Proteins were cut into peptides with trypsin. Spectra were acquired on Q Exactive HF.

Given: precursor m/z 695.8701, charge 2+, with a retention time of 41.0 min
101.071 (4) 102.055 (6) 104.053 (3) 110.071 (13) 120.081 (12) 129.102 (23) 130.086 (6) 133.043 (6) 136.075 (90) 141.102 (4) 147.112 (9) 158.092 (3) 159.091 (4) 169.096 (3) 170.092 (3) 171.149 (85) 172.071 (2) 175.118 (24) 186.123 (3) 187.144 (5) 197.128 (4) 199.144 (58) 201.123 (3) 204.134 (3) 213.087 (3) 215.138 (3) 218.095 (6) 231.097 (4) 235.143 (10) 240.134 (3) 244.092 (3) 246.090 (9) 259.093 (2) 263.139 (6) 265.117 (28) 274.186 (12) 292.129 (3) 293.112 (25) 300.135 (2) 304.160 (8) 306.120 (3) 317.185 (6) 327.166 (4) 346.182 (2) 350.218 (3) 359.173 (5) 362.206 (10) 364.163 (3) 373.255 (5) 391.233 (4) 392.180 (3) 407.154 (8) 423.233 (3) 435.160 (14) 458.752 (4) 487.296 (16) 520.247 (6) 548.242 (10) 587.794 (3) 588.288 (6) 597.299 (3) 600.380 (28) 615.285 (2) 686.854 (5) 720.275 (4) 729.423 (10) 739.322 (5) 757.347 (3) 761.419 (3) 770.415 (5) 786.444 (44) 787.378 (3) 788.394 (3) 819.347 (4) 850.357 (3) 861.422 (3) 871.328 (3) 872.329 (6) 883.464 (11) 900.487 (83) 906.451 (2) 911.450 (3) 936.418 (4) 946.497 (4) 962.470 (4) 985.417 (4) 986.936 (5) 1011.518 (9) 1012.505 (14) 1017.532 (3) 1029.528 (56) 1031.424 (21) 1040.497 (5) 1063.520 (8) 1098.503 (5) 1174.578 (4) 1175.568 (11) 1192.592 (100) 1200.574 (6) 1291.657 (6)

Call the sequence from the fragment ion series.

Charge 2+ and m/z 695.8701 put the neutral mass of the precursor at 1389.726 Da.

y ions: C-terminus first, starting mass water plus a proton (19.018):
y1 175.118: +156.100 = R
y2 274.186: +99.068 = V
y3 373.255: +99.069 = V
y4 487.296: +114.041 = N
y5 600.380: +113.084 = L/I
y6 729.423: +129.043 = E
y7 786.444: +57.021 = G
y8 900.487: +114.043 = N
y9 1029.528: +129.041 = E
y10 1192.592: +163.064 = Y
y11 1291.657: +99.065 = V
Gap from the last y ion to MH+: 99.08 = V

b series | from N-terminus | start H+ (1.007):
b2 199.144: +198.137 = tentatively V + V
b3 362.206: +163.062 = Y

For the matched peptide, VVYENGELNVVR, the calculated mass is 1389.725 Da. The ladders do not distinguish L from I.

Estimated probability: 99%
Assigned peaks: y1 (175.118); y2 (274.186); y3 (373.255); y4 (487.296); y5 (600.380); y6 (729.423); y7 (786.444); y8 (900.487); y9 (1029.528); y10 (1192.592); y11 (1291.657); b2 (199.144); b3 (362.206); y1-NH3 (158.092); y8-NH3 (883.464); y9-H2O (1011.518); y9-NH3 (1012.505); y10-H2O (1174.578); y10-NH3 (1175.568); y10-H2O++ (587.794); y10-NH3++ (588.288); a2 (171.149); int. NG (172.071); int. VY-CO (235.143); int. EN (244.092); int. VY (263.139); int. YE-CO (265.117); int. YE (293.112); int. VYE (392.180); int. YEN (407.154); immonium E (102.055); immonium Y (136.075)